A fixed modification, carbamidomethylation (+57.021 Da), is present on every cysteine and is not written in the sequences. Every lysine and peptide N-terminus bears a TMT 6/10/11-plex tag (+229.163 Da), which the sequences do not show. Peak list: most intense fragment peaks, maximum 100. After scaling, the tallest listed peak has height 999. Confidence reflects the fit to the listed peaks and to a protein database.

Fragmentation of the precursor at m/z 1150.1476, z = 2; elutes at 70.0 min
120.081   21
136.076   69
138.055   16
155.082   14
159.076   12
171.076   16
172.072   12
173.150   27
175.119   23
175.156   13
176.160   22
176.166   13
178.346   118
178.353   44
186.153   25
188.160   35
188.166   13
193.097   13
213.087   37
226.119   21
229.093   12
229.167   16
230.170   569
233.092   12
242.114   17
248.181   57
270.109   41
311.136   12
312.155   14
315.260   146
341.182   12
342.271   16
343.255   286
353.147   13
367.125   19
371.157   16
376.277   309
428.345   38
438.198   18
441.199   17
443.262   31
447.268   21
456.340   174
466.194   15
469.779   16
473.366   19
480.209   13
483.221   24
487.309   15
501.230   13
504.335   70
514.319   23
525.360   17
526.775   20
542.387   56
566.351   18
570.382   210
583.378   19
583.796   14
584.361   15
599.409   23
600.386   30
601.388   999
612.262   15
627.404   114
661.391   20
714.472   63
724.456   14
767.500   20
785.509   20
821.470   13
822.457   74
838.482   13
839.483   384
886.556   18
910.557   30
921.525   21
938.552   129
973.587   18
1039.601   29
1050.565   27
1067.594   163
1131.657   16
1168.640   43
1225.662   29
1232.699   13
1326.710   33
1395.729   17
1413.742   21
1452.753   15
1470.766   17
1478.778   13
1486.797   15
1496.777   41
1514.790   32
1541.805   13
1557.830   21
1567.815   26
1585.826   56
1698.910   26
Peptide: LLNGPDVETGTSTAIPQK (prob. 99%)
Molecular formula: C95[13C]8H173N23[15N]2O33; Precursor error: -1.3 ppm; Intensity explained: 81%; Protein: Putative divalent cation/proton antiporter TMEM165 (Tmem165, P52875); Position in protein: 209-226; Order not shown by the fragments: none
Labelled peaks: 601.388: y3 | 230.170: tag ion | 839.483: b6 | 376.277: y1 | 343.255: b1 | 570.382: b3 | 456.340: b2 | 1067.594: b8 | 315.260: a1 | 938.552: b7 | 627.404: b4 | 822.457: b6-NH3 | 504.335: y2 | 714.472: y4 | 1585.826: b14 | 542.387: a3 | 1168.640: b9 | 1496.777: b13-H2O | 270.109: internal GPD | 428.345: a2 | 213.087: internal PD | 1326.710: b11 | 1514.790: b13 | 910.557: a7 | 1225.662: b10 | 1039.601: a8 | 1050.565: b8-NH3 | 1567.815: b14-H2O | 1698.910: b15 | 599.409: a4 | 1557.830: y13-H2O | 1413.742: b12 | 226.119: internal PQ | 921.525: b7-NH3 | 785.509: y5 | 583.378: y3-H2O | 973.587: y7 | 886.556: y6 | 1395.729: b12-H2O | 441.199: internal PDVE | 1131.657: y9 | 487.309: y2-NH3 | 1486.797: a13 | 584.361: y3-NH3 | 312.155: internal PDV | 724.456: b5 | 155.082: internal GP | 821.470: b6-H2O | 1232.699: y10 | 172.072: internal NG | 159.076: internal TG

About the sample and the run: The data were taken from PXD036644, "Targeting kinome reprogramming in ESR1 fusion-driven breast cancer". Species listed for the study: Homo sapiens and Mus musculus. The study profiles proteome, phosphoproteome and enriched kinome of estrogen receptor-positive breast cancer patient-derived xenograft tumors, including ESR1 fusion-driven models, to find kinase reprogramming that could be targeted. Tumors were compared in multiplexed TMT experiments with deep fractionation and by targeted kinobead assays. Recorded for this sample: material: patient-derived xenograft tumor; clinical group: ER-positive breast cancer; fraction: 05. Proteins were digested with trypsin. MS/MS on LTQ Orbitrap, fragmentation by HCD.